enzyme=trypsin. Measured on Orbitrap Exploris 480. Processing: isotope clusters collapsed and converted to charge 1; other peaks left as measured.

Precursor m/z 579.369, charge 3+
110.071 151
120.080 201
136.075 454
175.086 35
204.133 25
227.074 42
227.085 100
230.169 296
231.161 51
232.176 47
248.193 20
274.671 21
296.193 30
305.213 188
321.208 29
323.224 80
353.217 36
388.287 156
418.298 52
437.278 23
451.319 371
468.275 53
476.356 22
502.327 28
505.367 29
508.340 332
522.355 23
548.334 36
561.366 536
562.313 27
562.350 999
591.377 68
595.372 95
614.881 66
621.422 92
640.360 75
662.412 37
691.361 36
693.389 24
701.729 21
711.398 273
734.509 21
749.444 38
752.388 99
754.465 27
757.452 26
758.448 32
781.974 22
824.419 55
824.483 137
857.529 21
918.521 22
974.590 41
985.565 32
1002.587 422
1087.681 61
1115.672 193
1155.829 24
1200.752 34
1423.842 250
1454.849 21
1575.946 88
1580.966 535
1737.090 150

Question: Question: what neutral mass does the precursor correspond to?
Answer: 1735.085 Da, found by subtracting 1.00728 from the m/z and multiplying the difference by 3.

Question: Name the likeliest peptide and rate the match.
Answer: (+304.21)-RIEAVELLGK(+304.21) (very high)

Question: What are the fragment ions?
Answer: y1 = 451.319; y2 = 508.340; y3 = 621.422; y4 = 734.509; b1(2+) = 231.161; b5(2+) = 437.278; b6 = 1002.587; b7 = 1115.672; b8(2+) = 614.881; b4-17 = 757.452; b6-17 = 985.565; a6 = 974.590; a7 = 1087.681; cleaved tag = 305.213